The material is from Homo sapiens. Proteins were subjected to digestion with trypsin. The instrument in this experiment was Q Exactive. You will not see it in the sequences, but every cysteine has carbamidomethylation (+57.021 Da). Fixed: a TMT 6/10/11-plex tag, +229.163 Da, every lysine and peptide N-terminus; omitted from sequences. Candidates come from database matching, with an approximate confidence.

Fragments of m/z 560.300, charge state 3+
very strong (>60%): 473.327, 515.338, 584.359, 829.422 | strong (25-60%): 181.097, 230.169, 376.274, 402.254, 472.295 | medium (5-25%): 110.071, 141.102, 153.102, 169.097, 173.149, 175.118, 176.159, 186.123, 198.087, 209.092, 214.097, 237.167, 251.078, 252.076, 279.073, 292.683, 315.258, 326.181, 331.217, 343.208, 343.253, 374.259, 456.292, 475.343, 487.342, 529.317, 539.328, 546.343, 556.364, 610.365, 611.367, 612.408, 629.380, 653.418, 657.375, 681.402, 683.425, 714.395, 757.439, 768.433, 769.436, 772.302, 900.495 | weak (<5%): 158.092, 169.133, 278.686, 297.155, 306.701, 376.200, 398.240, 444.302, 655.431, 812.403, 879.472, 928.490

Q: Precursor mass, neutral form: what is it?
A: Using (m/z − 1.00728) × 3, the mass is 1677.878 Da.

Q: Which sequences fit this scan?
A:
  LEGQGDVPT[+79.9663]PK 0.99

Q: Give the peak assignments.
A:
y1: 376.274
y2: 473.327
y2 2+: 237.167
y4 2+: 376.200
b1: 343.253
b2: 472.295
b3: 529.317
b4: 657.375
b5: 714.395
b6: 829.422
b7: 928.490
y3-H3PO4: 556.364
y3-H3PO4 2+: 278.686
y4-H3PO4: 653.418
b6-NH3: 812.403
a1: 315.258
a2: 444.302
a4: 629.380
a7: 900.495
whole tag: 230.169